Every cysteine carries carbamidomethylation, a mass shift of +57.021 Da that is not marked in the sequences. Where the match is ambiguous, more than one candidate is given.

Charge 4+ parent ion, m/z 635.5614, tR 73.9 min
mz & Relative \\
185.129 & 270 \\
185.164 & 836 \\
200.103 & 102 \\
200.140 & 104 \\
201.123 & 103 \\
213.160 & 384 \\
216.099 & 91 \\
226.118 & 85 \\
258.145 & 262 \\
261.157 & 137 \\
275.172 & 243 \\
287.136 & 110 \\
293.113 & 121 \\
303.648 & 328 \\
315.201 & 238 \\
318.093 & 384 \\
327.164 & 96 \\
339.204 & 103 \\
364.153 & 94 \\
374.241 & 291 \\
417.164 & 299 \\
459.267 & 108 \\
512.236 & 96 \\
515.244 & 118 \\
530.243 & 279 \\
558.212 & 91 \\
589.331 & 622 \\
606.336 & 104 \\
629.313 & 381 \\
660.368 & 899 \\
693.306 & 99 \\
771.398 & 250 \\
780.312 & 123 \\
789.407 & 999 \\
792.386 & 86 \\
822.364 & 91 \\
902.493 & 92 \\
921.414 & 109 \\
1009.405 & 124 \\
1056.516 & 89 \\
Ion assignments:
789.41	y7+
660.37	y6+
185.16	a2+
589.33	y5+
318.09	internal-SDD
213.16	b2+
629.31	b6+
417.16	internal-VSDD
374.24	y3+
530.24	b5+
258.15	y2-NH3+
771.40	y7-H2O+
275.17	y2+
293.11	internal-YE
287.14	internal-ASQ
921.41	b8+
200.10	internal-AQ
512.24	b5-H2O+
364.15	internal-YEA
902.49	y8+
216.10	internal-SQ
792.39	b7+
Top candidate: LVSDDVYEAAQTSSNGLEASQVQK [highly likely]
Calculated mass: 2538.2086 Da | Explained intensity: 74% | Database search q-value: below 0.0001 | Source protein: Cation-transporting P-type ATPase (IGS65_000915, A0AAX1K2Q8) | Observed mass: 2538.216 Da | Order not shown by the fragments: L1-V2, S3-D5, A9-G16, S20-Q21, Q23-K24

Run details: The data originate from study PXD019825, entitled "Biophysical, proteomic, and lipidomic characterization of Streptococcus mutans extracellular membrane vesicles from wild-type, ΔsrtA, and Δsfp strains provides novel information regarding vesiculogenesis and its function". Species: Streptococcus mutans serotype C. Recorded for this sample: material: cytoplasmic membrane; medium: Terleckyj defined medium; genotype: srtA deletion. Protease used: trypsin. Measurements were performed with Q Exactive HF as the instrument.